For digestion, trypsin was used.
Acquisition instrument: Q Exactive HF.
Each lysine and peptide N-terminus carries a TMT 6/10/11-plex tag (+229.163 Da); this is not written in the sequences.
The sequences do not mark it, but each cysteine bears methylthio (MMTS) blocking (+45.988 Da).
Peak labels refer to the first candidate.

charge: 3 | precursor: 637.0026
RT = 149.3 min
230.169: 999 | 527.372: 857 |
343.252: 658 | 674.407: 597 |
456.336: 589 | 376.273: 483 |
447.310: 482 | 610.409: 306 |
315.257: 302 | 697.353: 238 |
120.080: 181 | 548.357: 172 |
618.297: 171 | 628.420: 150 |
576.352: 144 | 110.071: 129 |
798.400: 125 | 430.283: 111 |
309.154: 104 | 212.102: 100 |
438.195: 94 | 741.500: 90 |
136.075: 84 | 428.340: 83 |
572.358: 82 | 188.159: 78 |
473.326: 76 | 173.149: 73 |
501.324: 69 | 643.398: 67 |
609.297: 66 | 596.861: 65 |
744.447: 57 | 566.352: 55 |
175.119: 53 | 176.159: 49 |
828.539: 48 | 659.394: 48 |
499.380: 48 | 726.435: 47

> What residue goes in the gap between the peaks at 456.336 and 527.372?
The separation is 71.036, consistent with alanine (A) at residue mass 71.037.

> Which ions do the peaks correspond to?
int PN = 212.10 | whole tag = 230.17 | int PPN = 309.15 | a1 = 315.26 | b1 = 343.25 | y1 = 376.27 | a2 = 428.34 | y2-NH3 = 430.28 | int PPNE = 438.20 | y2 = 447.31 | b2 = 456.34 | a3 = 499.38 | b3 = 527.37 | y3 = 548.36 | y9-H2O^2 = 609.30 | b4-CH4SO = 610.41 | y9^2 = 618.30 | b4 = 674.41 | y4 = 697.35 | y5 = 798.40

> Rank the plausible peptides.
1. LLAM(+15.99)PPNETCTAK: very high
Apparently also in the isolation window: ILATLSENNM(+15.99)EAK, charge 3, m/z 636.68; its peaks: y3 = 576.35 | b4 = 628.42 | b5 = 741.50 | b6 = 828.54